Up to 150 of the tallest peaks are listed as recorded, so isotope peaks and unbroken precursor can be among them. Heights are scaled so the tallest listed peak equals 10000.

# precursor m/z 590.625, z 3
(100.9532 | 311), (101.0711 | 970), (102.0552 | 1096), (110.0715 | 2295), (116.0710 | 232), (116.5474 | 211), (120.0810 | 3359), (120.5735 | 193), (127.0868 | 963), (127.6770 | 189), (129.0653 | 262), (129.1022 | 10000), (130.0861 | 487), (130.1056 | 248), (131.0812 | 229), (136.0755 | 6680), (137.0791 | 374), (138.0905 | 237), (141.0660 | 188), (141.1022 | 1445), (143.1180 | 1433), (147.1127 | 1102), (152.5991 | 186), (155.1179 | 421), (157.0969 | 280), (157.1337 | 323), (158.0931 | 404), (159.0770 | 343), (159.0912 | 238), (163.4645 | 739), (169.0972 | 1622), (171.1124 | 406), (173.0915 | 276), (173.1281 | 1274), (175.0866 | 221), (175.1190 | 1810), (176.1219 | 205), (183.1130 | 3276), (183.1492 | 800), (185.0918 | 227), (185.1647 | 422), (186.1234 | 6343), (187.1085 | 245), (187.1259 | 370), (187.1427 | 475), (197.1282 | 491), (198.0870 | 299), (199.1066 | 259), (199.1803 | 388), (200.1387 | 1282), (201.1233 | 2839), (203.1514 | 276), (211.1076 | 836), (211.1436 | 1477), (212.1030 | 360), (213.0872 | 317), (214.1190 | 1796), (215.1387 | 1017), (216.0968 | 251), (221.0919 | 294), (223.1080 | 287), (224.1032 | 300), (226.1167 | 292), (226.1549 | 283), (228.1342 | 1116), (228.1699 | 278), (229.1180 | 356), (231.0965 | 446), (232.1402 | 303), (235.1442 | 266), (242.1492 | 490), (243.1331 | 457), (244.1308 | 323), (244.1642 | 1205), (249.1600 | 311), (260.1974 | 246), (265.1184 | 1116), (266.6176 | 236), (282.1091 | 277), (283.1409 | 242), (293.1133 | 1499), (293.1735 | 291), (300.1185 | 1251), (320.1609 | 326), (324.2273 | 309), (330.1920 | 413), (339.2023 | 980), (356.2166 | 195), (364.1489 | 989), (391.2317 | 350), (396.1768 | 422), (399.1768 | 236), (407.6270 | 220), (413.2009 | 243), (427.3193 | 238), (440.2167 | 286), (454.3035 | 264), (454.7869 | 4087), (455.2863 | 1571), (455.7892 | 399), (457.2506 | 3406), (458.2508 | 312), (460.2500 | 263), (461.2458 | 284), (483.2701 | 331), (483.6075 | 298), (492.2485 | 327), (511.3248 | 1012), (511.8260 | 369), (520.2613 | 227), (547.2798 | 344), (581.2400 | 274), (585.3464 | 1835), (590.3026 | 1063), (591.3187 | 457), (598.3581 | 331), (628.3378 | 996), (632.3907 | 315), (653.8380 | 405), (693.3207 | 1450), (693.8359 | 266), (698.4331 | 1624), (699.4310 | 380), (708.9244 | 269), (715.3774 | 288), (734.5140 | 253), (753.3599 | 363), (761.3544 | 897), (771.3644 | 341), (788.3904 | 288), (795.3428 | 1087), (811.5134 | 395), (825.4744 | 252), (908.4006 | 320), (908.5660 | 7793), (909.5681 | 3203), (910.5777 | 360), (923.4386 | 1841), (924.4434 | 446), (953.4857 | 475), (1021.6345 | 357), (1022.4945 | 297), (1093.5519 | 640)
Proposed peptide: EVGVYEAVKDDSW[Dioxidation]LK
P(correct): 35%
Alternatives: none of these (65%)
Observed mass: 1768.853 Da
What each peak is: a1 at 102.0552, y1-H2O at 129.1022, y1-NH3 at 130.0861, y1-H2O isotope at 130.1056, Imm-Y at 136.0755, Imm-Y isotope at 137.0791, y1 at 147.1127, Imm-W at 159.0912, a2 at 201.1233, b2-H2O at 211.1076, b2 at 229.1180, y2 at 260.1974, y3-H2O at 460.2500, y3-NH3 at 461.2458, y9++ at 547.2798, y11++ at 693.3207, y13++ at 771.3644, y6 at 795.3428, y7 at 923.4386, y7 isotope at 924.4434, y8 at 1022.4945, y9 at 1093.5519

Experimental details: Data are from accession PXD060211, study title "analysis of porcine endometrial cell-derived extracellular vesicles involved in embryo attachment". In terms of species, the sample is from Sus scrofa domesticus. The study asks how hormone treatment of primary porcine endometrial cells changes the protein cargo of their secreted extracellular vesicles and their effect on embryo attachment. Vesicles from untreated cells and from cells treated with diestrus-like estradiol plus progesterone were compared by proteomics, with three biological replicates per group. The sample: strain: primary endometrial cells; material: extracellular vesicles from cell culture medium; medium: DMEM without fetal bovine serum. enzyme=trypsin. For these measurements the instrument was Q Exactive.